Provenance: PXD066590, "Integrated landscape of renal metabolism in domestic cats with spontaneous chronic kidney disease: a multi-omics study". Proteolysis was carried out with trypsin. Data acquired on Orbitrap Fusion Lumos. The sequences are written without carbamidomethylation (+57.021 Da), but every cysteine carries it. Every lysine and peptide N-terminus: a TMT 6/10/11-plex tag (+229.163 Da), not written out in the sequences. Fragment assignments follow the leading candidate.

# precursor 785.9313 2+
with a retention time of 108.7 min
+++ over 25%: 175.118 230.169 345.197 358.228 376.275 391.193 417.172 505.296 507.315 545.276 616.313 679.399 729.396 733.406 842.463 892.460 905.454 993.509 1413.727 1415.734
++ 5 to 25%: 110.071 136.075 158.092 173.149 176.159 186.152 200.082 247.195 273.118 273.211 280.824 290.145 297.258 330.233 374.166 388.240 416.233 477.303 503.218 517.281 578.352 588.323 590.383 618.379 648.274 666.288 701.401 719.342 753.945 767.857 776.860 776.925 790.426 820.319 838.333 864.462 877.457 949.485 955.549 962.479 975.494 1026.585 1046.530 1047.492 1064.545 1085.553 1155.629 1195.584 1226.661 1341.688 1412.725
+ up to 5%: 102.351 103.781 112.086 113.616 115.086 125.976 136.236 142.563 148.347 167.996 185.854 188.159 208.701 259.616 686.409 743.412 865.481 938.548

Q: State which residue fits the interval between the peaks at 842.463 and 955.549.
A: The two peaks differ by 113.086; this matches leucine or isoleucine (L/I), residue mass 113.084.

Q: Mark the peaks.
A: 376.275 [y1], 507.315 [y2], 578.352 [y3], 679.399 [y4], 842.463 [y5], 955.549 [y6], 1026.585 [y7], 1155.629 [y8], 1226.661 [y9], 345.197 [b1], 416.233 [b2], 545.276 [b3], 616.313 [b4], 729.396 [b5], 892.460 [b6], 993.509 [b7], 1064.545 [b8], 1195.584 [b9], 975.494 [b7-H2O], 1046.530 [b8-H2O], 388.240 [a2], 517.281 [a3], 701.401 [a5], 864.462 [a6], 776.925 [precursor-H2O²⁺], 136.075 [imm Y], 230.169 [cleaved tag]

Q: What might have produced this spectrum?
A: DAEALYTAMK
Confidence in the match: very high, 99%
Not ruled out: none found